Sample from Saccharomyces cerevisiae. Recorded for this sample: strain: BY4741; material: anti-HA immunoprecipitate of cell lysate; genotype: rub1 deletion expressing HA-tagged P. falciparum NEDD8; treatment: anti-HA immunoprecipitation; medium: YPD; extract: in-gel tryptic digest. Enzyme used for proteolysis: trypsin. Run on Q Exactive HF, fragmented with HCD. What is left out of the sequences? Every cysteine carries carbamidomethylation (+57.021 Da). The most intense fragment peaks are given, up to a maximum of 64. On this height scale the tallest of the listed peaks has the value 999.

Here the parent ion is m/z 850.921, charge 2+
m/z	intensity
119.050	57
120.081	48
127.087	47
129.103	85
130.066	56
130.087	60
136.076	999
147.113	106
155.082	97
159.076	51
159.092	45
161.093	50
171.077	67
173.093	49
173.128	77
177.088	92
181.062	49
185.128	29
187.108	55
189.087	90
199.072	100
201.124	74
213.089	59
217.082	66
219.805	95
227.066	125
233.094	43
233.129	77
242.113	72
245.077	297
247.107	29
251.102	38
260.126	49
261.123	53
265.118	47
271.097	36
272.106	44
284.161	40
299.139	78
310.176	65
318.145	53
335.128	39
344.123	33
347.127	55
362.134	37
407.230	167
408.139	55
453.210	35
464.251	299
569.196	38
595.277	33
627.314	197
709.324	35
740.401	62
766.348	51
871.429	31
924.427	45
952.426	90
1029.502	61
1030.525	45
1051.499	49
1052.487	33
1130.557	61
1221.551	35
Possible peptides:
- GTLEGHNGWVTSLATSA - 0.85
- anything else - 0.15
PTMs: none | Formula: C73H113N21O26 | Monoisotopic mass: 1699.8166 Da | Bond coverage: 7 of 16 | Organism: Saccharomyces cerevisiae
Matched peaks:
159.076: b2
159.092: imm. W
177.088: y2
260.126: y3-18
595.277: b6
709.324: b7
766.348: b8
924.427: a9
952.426: b9
1051.499: b10
1221.551: b12-18